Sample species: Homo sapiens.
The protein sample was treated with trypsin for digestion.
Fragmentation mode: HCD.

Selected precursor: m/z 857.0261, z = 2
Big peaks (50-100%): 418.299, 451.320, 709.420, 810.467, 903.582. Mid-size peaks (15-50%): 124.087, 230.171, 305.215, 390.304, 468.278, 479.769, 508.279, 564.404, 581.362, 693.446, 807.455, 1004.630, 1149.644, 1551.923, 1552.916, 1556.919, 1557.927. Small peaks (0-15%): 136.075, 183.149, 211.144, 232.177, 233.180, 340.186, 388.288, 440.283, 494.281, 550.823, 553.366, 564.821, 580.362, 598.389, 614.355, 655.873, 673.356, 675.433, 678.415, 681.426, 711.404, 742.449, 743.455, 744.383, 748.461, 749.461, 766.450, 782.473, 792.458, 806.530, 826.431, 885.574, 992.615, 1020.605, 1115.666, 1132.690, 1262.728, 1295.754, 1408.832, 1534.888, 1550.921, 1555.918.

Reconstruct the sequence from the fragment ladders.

Converting the precursor at m/z 857.0261 (2+) to neutral mass gives 1712.038 Da.

Series: y; read from: C-terminus; start: water plus a proton (19.018):
y1 451.320: +432.302 = K(+304.21)
y2 564.404: +113.084 = L/I
y3 693.446: +129.042 = E
y4 806.530: +113.084 = L/I
y5 903.582: +97.052 = P
y6 1004.630: +101.048 = T
y7 1132.690: +128.060 = Q
y8 1295.754: +163.064 = Y
From the last y ion to the intact peptide (MH+): 417.29 = L/I with the terminal +304.21

b series read N-terminus first; origin at a proton (1.007):
b1 418.299: +417.292 = L/I with the terminal +304.21
b2 581.362: +163.063 = Y
b3 709.420: +128.058 = Q
b4 810.467: +101.047 = T
b6 1020.605: +210.138 = tentatively L/I + P, order unknown
b7 1149.644: +129.039 = E
b8 1262.728: +113.084 = L/I
From the final b ion to the full peptide (MH+, water subtracted): 432.31 = K(+304.21)

The match is (+304.21)-LYQTPLELK(+304.21) (calculated mass 1712.037 Da). Telling L from I takes more than these masses.

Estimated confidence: 0.99
Assigned peaks: 136.075 -> Y immonium, 183.149 -> int PL-CO, 211.144 -> int PL, 305.215 -> whole tag, 340.186 -> int PLE, 390.304 -> a1, 418.299 -> b1, 451.320 -> y1, 553.366 -> a2, 564.404 -> y2, 581.362 -> b2, 675.433 -> y3-H2O, 681.426 -> a3, 693.446 -> y3, 709.420 -> b3, 782.473 -> a4, 792.458 -> b4-H2O, 806.530 -> y4, 810.467 -> b4, 885.574 -> y5-H2O, 903.582 -> y5, 992.615 -> a6, 1004.630 -> y6, 1020.605 -> b6, 1115.666 -> y7-NH3, 1132.690 -> y7, 1149.644 -> b7, 1262.728 -> b8, 1295.754 -> y8